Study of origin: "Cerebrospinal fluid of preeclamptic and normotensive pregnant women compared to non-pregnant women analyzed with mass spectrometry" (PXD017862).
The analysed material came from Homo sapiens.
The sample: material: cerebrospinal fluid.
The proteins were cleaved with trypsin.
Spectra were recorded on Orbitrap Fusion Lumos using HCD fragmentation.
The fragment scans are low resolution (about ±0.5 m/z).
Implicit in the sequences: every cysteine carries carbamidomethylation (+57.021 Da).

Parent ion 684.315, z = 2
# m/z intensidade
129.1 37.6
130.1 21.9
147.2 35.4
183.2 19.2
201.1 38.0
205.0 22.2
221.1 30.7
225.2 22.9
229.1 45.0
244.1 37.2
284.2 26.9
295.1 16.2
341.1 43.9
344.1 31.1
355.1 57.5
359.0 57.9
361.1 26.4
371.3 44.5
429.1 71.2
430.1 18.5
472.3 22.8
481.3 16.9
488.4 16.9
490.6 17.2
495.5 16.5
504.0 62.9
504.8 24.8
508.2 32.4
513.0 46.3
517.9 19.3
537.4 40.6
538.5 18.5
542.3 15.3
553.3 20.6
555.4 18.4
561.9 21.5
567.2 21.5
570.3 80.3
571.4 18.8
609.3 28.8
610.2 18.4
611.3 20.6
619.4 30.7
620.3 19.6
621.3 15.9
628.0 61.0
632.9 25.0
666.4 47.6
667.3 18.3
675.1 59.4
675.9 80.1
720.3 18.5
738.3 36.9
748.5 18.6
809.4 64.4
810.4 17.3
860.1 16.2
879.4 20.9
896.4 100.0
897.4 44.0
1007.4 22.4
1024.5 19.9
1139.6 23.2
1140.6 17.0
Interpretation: LDDQSAETHSHK [0.99]
Bonds covered: 11 of 11 | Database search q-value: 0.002 | Neutral mass: 1366.615 Da | Specificity: one end was not made by the enzyme | Order taken from the database: none
Annotated peaks: y1 = 147.2; y2 = 284.2; y3 = 371.3; y4 = 508.2; y5 = 609.3; y6 = 738.3; y7 = 809.4; y8 = 896.4; y9 = 1024.5; y9^2 = 513.0; y10 = 1139.6; y10^2 = 570.3; y11^2 = 628.0; b2 = 229.1; b3 = 344.1; b4 = 472.3; b11^2 = 611.3; y1-H2O = 129.1; y8-NH3 = 879.4; y9-NH3 = 1007.4; a2 = 201.1; p-H2O^2 = 675.1; y7 iso1 = 810.4; y8 iso1 = 897.4; y10 iso1 = 1140.6